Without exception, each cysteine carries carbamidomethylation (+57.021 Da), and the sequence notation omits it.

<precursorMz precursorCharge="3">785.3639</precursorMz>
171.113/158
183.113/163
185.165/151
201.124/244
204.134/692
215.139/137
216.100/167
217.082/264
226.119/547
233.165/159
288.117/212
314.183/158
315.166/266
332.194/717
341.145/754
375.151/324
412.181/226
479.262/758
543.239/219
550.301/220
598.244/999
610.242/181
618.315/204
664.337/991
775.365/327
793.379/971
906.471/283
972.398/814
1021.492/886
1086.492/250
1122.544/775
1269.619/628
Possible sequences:
* SAESPQDAADLFTDLENAFQGK | confident, 99%
Molecular formula: C101H152N26O39 | Explained intensity: 85% | Bonds covered: 13 of 21 | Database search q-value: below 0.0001 | Protein match: Gamma-tubulin complex component 3 (TUBGCP3, Q96CW5) | Protein positions: 512-533 | Taxon: Homo sapiens | Precursor neutral mass: 2353.070 Da | Residues the ladder does not order: S1-E3, P5-D10, G21-K22
Peak identities:
* 598.244 = int(PQDAAD)
* 664.337 = y6+
* 793.379 = y7+
* 1021.492 = y9+
* 972.398 = b10+
* 1122.544 = y10+
* 479.262 = y4+
* 341.145 = int(PQD)
* 332.194 = y3+
* 204.134 = y2+
* 1269.619 = y11+
* 226.119 = int(PQ)
* 775.365 = y7-H2O+
* 375.151 = b4+
* 906.471 = y8+
* 315.166 = y3-NH3+
* 217.082 = int(ES)
* 412.181 = int(PQDA)
* 550.301 = y5+
* 288.117 = b3+
* 314.183 = y3-H2O+

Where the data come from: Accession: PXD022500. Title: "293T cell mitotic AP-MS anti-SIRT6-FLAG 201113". The material is from Homo sapiens. The proteins underwent trypsin digestion. Setup: Q Exactive HF, HCD.